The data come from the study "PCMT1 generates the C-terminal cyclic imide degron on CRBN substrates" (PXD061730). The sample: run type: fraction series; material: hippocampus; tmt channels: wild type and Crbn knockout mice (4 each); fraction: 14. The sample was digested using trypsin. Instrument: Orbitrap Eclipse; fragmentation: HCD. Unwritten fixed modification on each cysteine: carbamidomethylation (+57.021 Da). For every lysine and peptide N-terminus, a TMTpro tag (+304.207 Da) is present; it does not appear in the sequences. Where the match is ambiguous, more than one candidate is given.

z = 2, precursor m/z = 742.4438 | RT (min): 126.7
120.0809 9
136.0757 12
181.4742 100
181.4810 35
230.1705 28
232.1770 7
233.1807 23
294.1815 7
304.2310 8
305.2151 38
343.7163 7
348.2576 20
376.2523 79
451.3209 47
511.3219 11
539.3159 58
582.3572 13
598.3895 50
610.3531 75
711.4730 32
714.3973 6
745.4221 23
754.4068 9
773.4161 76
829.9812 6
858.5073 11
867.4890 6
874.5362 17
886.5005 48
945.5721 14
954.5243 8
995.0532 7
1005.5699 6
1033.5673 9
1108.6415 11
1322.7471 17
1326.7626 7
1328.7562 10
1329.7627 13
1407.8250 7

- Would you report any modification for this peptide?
  None to report.

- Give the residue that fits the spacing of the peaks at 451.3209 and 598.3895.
  Observed 147.0686, residue mass 147.0684, matched to phenylalanine (F).

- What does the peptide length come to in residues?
  Number of residues: 7.

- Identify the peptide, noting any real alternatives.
  AYAYLFK [secure, 99%]

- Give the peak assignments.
  451.3209	y1
598.3895	y2
711.4730	y3
874.5362	y4
945.5721	y5
1108.6415	y6
376.2523	b1
539.3159	b2
610.3531	b3
773.4161	b4
886.5005	b5
1033.5673	b6
348.2576	a1
511.3219	a2
582.3572	a3
745.4221	a4
858.5073	a5
1005.5699	a6
120.0809	imm(F)
136.0757	imm(Y)
305.2151	intact tag